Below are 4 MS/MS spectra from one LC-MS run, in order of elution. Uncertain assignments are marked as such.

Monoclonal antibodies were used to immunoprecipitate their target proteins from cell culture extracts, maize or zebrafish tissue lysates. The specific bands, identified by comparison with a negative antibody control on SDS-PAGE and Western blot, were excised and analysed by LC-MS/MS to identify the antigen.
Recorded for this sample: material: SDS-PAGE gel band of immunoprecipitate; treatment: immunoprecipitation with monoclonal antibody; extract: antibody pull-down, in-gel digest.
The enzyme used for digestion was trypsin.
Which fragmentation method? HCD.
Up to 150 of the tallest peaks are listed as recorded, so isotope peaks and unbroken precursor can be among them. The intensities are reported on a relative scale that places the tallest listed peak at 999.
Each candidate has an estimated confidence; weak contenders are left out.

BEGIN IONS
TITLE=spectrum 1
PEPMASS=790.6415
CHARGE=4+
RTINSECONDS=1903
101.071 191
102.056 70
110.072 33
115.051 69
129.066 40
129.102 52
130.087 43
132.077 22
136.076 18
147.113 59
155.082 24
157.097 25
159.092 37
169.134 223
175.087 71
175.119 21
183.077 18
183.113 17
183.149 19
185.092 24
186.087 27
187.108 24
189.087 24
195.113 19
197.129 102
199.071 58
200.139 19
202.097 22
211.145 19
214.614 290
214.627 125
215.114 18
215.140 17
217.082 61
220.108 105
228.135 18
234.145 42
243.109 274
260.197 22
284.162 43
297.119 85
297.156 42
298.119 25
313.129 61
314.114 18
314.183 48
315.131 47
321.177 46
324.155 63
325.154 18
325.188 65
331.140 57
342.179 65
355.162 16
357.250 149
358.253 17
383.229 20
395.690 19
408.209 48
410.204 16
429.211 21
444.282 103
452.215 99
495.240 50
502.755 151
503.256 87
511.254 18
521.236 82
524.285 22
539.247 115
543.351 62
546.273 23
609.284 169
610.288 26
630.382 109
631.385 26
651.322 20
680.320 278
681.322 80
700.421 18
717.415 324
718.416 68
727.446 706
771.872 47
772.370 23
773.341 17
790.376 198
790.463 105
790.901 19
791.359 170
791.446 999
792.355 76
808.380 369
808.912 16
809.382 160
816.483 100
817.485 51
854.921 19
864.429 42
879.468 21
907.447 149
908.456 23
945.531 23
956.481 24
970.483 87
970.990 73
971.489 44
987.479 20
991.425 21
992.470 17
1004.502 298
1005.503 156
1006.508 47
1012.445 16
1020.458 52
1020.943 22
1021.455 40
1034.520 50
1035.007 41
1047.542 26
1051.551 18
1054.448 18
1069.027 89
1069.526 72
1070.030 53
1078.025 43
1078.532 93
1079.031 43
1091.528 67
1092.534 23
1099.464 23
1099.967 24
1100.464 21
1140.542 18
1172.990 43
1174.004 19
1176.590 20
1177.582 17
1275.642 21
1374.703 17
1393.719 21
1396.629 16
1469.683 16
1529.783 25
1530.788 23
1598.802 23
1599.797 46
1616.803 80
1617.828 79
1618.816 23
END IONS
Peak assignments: 147.113 y1+ | 234.145 y2+ | 321.177 y3+ | 408.209 y4+ | 495.240 y5+ | 609.284 y6+ | 680.320 y7+ | 808.380 y8+ | 907.447 y9+ | 1004.502 y10+ | 502.755 y10++ | 1091.528 y11+ | 546.273 y11++ | 771.872 y15++ | 1140.542 y22++ | 115.051 b2+ | 243.109 b3+ | 342.179 b4+ | 429.211 b5+ | 879.468 b9+ | 1529.783 b15+ | 1616.803 b16+ | 808.912 b16++ | 970.483 b19++ | 1034.520 b20++ | 1078.025 b21++ | 1275.642 b25++ | 129.102 y1-H2O+ | 130.087 y1-NH3+ | 395.690 y8-H2O++ | 987.479 y10-NH3+ | 325.154 b4-NH3+ | 524.285 b6-H2O+ | 1374.703 b14-H2O+ | 1598.802 b16-H2O+ | 1599.797 b16-NH3+ | 1069.027 b21-H2O++ | 314.183 a4+ | 284.162 internal-SPV | 324.155 internal-PPE | 325.188 internal-PVQ | 355.162 internal-PEQ | 452.215 internal-PPEQ | 539.247 internal-PPEQS | 101.071 immonium Q | 102.056 immonium E | 110.072 immonium H | 503.256 y10++ iso1 | 610.288 y6+ iso1 | 681.322 y7+ iso1 | 772.370 y15++ iso1 | 809.382 y8+ iso1 | 908.456 y9+ iso1 | 970.990 b19++ iso1 | 971.489 b19++ iso2 | 1005.503 y10+ iso1 | 1006.508 y10+ iso2 | 1069.526 b21-H2O++ iso1 | 1070.030 b21-H2O++ iso2 | 1078.532 b21++ iso1 | 1079.031 b21++ iso2 | 1092.534 y11+ iso1 | 1530.788 b15+ iso1
Peptide candidates: {"GGQVSLTVHGTQQVHSPPEQSPVQANSSSSK isolated at M+1": "confident, 99%"}
From protein: MHC class II regulatory factor RFX1 (RFX1, P22670); Location: 189-219

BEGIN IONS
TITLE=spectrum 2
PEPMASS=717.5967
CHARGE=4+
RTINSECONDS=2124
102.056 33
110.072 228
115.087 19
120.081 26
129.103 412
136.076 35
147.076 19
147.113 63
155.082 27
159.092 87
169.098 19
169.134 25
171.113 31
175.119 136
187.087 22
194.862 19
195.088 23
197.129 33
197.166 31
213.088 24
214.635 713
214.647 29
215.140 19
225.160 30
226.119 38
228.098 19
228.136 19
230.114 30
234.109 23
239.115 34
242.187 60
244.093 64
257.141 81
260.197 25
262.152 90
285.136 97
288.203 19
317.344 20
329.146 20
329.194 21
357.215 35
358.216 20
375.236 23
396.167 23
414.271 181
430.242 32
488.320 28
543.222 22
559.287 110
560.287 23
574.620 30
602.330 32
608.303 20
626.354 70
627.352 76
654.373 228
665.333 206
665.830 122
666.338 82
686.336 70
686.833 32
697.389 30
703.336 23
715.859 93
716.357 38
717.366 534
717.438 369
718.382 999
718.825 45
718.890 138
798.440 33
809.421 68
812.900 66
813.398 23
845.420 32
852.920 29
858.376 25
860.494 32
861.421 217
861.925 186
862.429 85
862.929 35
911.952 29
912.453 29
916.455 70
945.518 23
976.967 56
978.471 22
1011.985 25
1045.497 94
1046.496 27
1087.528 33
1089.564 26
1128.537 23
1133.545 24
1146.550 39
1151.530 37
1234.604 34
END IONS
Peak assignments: 175.119 y1+ | 329.194 y3+ | 430.242 y4+ | 559.287 y5+ | 665.333 y11++ | 715.859 y12++ | 812.900 y14++ | 861.421 y15++ | 574.620 y15+++ | 911.952 y16++ | 608.303 y16+++ | 1011.985 y18++ | 1133.545 y20++ | 242.187 b2+ | 602.330 b5+ | 845.420 b7+ | 916.455 b8+ | 1045.497 b9+ | 1146.550 b10+ | 329.146 y6-NH3++ | 858.376 y7-H2O+ | 852.920 y15-NH3++ | 225.160 b2-NH3+ | 1128.537 b10-H2O+ | 102.056 immonium E | 110.072 immonium H | 159.092 immonium W | 560.287 y5+ iso1 | 665.830 y11++ iso1 | 666.338 y11++ iso2 | 716.357 y12++ iso1 | 813.398 y14++ iso1 | 861.925 y15++ iso1 | 862.429 y15++ iso2 | 862.929 y15++ iso3 | 912.453 y16++ iso1 | 1046.496 b9+ iso1
Peptide candidates: {"KLSSWDQAETPGHTPSLRW(+15.99)DETPGR": "leaning, 70%", "other": "doubtful, 30%"}

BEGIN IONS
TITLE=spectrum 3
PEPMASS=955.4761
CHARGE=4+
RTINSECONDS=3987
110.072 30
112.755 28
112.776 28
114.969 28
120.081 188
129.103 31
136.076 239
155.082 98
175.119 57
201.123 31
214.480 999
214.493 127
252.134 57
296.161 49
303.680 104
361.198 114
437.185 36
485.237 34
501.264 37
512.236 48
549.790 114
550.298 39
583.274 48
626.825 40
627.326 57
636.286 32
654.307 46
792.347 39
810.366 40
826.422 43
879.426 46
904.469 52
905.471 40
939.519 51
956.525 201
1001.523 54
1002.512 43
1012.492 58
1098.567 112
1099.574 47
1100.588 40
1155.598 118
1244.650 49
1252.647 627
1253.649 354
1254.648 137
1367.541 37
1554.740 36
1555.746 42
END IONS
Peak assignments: 175.119 y1+ | 361.198 y2+ | 904.469 y7+ | 1001.523 y8+ | 501.264 y8++ | 1098.567 y9+ | 549.790 y9++ | 1155.598 y10+ | 1252.647 y11+ | 626.825 y11++ | 485.237 b5+ | 826.422 b8+ | 939.519 b9+ | 1244.650 b12+ | 1554.740 b14+ | 155.082 internal-PG | 201.123 internal-LS | 252.134 internal-PGP | 296.161 internal-PPT | 512.236 internal-PPTSE | 583.274 internal-PPTSEA | 120.081 immonium F | 136.076 immonium Y | 627.326 y11++ iso1 | 905.471 y7+ iso1 | 1099.574 y9+ iso1 | 1253.649 y11+ iso1 | 1254.648 y11+ iso2 | 1555.746 b14+ iso1
Peptide candidates: {"LGQDALLDLSFAYM(+15.99)PPTSEAASSLAPGPPPFGLEWR isolated at M+1": "fairly confident, 90%"}
From protein: Tapasin (TAPBP, O15533); Location: 172-207

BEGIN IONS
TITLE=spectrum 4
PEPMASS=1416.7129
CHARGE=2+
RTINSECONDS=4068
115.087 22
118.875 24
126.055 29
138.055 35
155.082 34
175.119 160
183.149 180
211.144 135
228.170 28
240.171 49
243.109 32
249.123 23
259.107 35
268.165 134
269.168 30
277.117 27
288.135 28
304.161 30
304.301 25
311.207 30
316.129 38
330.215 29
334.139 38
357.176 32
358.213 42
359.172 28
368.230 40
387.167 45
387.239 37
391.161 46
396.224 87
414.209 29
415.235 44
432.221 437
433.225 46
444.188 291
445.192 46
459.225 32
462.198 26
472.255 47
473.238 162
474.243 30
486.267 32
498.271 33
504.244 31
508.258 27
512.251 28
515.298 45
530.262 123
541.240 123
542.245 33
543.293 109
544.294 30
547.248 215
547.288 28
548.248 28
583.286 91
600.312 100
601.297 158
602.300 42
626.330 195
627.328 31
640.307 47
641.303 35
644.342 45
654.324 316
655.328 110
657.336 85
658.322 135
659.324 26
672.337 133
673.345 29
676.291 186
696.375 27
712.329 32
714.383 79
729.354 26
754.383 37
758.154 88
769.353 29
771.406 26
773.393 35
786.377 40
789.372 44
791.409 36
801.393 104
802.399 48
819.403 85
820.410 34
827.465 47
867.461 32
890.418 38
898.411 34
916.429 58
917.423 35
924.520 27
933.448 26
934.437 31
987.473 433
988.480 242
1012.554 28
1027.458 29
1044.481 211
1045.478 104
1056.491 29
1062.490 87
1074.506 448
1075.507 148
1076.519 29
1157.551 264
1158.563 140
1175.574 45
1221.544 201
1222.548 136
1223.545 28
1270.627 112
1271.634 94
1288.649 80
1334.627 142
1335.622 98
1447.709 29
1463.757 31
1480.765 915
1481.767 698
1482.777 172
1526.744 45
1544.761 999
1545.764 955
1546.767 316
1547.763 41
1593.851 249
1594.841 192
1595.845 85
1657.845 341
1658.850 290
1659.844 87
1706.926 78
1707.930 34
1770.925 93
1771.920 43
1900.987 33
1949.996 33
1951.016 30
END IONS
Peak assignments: 175.119 y1+ | 304.161 y2+ | 432.221 y3+ | 547.248 y4+ | 676.291 y5+ | 789.372 y6+ | 890.418 y7+ | 987.473 y8+ | 1074.506 y9+ | 1221.544 y10+ | 1334.627 y11+ | 1447.709 y12+ | 1544.761 y13+ | 1657.845 y14+ | 1770.925 y15+ | 277.117 b2+ | 334.139 b3+ | 462.198 b5+ | 672.337 b7+ | 819.403 b8+ | 934.437 b9+ | 1062.490 b10+ | 1175.574 b11+ | 1288.649 b12+ | 414.209 y3-H2O+ | 1056.491 y9-H2O+ | 1270.627 y11-CH4SO+ | 1480.765 y13-CH4SO+ | 1526.744 y13-H2O+ | 1706.926 y15-CH4SO+ | 259.107 b2-H2O+ | 316.129 b3-H2O+ | 387.167 b4-H2O+ | 444.188 b5-H2O+ | 541.240 b6-H2O+ | 654.324 b7-H2O+ | 801.393 b8-H2O+ | 916.429 b9-H2O+ | 1044.481 b10-H2O+ | 1157.551 b11-H2O+ | 1593.851 b15-H2O+ | 249.123 a2+ | 644.342 a7+ | 791.409 a8+ | 155.082 internal-GP | 183.149 internal-PL-CO | 211.144 internal-PL | 268.165 internal-GPL | 357.176 internal-N(+0.98)QI | 358.213 internal-PLF | 391.161 internal-FN(+0.98)Q | 415.235 internal-GPLF | 473.238 internal-PLFN(+0.98) | 504.244 internal-LFN(+0.98)Q | 601.297 internal-PLFN(+0.98)Q | 714.383 internal-PLFN(+0.98)QI | 269.168 internal-GPL iso1 | 433.225 y3+ iso1 | 445.192 b5-H2O+ iso1 | 474.243 internal-PLFN(+0.98) iso1 | 542.245 b6-H2O+ iso1 | 548.248 y4+ iso1 | 602.300 internal-PLFN(+0.98)Q iso1 | 655.328 b7-H2O+ iso1 | 673.345 b7+ iso1 | 802.399 b8-H2O+ iso1 | 820.410 b8+ iso1 | 988.480 y8+ iso1 | 1045.478 b10-H2O+ iso1 | 1075.507 y9+ iso1 | 1076.519 y9+ iso2 | 1158.563 b11-H2O+ iso1 | 1222.548 y10+ iso1 | 1223.545 y10+ iso2 | 1271.634 y11-CH4SO+ iso1 | 1335.622 y11+ iso1 | 1481.767 y13-CH4SO+ iso1 | 1482.777 y13-CH4SO+ iso2 | 1545.764 y13+ iso1 | 1546.767 y13+ iso2 | 1547.763 y13+ iso3 | 1594.841 b15-H2O+ iso1 | 1595.845 b15-H2O+ iso2 | 1658.850 y14+ iso1 | 1659.844 y14+ iso2 | 1707.930 y15-CH4SO+ iso1 | 1771.920 y15+ iso1
Peptide candidates: {"EFGAGPLFN(+0.98)QILPLLM(+15.99)SPTLEDQER": "leaning, 80%", "EFGAGPLFNQ(+0.98)ILPLLM(+15.99)SPTLEDQER": "doubtful, 15%"}